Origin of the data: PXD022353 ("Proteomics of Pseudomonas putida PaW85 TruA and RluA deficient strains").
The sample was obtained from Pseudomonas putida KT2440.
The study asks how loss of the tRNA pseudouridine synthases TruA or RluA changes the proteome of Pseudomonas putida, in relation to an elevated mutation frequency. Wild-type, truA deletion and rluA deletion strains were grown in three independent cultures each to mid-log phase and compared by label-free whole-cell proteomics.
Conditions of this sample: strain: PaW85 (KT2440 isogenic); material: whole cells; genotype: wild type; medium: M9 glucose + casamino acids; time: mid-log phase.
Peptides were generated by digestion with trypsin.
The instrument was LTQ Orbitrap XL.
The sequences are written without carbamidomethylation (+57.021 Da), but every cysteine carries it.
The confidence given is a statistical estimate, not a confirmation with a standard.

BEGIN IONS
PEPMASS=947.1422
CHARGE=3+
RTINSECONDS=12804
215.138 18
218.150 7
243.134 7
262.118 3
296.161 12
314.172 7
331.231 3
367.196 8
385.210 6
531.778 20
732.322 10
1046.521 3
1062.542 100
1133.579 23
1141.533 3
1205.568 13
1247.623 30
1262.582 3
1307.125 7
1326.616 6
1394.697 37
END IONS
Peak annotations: y2 +AK 218.150, y3 +I 331.231, y9 1062.542, y9^2 531.778, y10 +A 1133.579, y11 +N 1247.623, y12 +F 1394.697, b2 +EI 243.134, b3 +A 314.172, b4 +A 385.210, b11 1046.521, b3-H2O 296.161, b4-H2O 367.196, a2 215.138, internal-FN 262.118, internal-PDYQEV 732.322
Plausible peptides:
1. EIAAAGADTFVAGSAIFNAPDYQEVIAK	fairly high
Mods: none | Formula: C128H195N31O42 | Calculated mass: 2838.4076 Da | Mass error: -1.0 ppm | Bonds covered: 10 of 27 | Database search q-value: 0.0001 | From protein: Ribulose-phosphate 3-epimerase (rpe, Q88QS3) | Position in protein: 187-214